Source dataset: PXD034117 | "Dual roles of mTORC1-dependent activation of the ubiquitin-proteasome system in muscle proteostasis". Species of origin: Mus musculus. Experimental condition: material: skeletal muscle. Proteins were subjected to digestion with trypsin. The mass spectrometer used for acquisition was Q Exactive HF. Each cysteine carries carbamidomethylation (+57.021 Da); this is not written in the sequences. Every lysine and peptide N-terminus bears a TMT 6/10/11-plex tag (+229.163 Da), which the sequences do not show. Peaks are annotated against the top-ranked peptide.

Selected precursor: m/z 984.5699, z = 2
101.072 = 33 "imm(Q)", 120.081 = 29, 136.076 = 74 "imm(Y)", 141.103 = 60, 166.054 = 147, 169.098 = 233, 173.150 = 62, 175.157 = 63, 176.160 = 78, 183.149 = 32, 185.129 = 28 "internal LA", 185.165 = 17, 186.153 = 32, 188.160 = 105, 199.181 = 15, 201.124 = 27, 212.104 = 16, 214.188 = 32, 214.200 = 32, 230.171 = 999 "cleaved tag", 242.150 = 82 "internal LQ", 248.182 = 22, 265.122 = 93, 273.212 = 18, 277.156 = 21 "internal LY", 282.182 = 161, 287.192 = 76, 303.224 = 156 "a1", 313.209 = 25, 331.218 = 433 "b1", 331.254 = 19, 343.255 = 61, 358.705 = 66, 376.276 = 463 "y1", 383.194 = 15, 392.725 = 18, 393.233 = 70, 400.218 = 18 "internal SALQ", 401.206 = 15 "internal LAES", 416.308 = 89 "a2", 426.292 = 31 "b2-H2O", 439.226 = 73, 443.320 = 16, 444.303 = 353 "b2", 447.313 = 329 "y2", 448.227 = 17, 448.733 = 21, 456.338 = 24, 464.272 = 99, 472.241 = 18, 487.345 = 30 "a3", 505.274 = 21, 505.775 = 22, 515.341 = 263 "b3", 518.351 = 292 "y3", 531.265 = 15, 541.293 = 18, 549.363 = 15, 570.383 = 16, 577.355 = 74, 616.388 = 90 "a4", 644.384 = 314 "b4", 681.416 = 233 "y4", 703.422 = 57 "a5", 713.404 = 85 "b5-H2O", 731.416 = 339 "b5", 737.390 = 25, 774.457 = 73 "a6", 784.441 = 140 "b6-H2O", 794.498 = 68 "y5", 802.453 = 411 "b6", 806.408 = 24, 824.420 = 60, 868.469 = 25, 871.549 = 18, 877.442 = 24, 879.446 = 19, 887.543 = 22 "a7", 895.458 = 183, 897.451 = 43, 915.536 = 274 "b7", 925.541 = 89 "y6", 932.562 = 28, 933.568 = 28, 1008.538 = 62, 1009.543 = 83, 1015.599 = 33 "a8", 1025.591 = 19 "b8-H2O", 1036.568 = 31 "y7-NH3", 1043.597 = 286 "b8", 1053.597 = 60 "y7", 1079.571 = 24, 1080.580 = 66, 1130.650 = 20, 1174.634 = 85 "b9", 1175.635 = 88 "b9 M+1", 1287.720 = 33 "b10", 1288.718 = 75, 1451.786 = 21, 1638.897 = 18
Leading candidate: TLAESALQMLYAAK, probability 0.99
Modifications: only the fixed ones
Theoretical neutral mass: 1967.1167 Da
Error: +4.3 ppm
Share of listed intensity explained: 69%
Bonds covered: 13 of 13
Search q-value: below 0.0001
From protein: Talin-2 (Tln2, Q71LX4)
Neutral mass: 1967.125 Da